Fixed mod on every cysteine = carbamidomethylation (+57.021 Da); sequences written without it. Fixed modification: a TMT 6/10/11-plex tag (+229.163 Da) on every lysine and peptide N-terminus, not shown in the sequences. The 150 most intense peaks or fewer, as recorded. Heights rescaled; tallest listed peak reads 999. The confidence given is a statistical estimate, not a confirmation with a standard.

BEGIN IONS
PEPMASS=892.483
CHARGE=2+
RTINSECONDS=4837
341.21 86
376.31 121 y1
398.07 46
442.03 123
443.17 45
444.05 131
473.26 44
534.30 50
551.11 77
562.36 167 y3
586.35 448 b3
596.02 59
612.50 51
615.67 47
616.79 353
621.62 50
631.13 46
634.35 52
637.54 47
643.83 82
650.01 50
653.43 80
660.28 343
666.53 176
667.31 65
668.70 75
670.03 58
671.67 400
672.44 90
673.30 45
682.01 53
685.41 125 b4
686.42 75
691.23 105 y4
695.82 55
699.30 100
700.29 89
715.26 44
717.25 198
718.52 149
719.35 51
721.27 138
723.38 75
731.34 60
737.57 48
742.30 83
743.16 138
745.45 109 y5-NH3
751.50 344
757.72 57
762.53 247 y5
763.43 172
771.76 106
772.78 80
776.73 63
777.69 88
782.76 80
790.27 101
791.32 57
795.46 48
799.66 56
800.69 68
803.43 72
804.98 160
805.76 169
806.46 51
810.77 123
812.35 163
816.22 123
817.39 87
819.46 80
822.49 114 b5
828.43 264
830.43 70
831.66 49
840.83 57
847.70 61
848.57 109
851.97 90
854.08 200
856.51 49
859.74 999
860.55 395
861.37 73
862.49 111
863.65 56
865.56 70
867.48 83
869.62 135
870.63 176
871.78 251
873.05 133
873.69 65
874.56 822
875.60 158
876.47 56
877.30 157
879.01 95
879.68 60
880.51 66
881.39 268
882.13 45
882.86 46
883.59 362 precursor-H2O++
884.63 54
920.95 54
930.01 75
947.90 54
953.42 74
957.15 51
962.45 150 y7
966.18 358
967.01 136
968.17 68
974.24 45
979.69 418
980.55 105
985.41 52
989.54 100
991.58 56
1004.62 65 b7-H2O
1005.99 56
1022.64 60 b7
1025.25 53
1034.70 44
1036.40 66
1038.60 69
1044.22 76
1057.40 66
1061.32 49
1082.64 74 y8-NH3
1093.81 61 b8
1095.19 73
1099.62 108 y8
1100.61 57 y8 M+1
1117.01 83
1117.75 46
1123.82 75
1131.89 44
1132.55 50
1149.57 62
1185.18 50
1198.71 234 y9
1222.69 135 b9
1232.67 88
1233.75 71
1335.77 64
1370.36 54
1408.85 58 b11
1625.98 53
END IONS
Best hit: LQDVHAEAEGEK (99%)
PTMs: only the fixed ones
Molecular formula: C71[13C]8H128N18[15N]2O26
Monoisotopic mass: 1782.9518 Da
Cleavages seen: 7 of 11
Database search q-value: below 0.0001
Species: Homo sapiens
Stretches of unproven order: L1-D3, A6-E7, G10-E11

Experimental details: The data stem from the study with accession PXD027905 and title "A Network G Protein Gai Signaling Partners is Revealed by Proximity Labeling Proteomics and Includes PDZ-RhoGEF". The sample derives from Homo sapiens. enzyme=trypsin. Instrument: Orbitrap Fusion, CID. Fragments were measured at unit resolution, so match them within 0.5 m/z.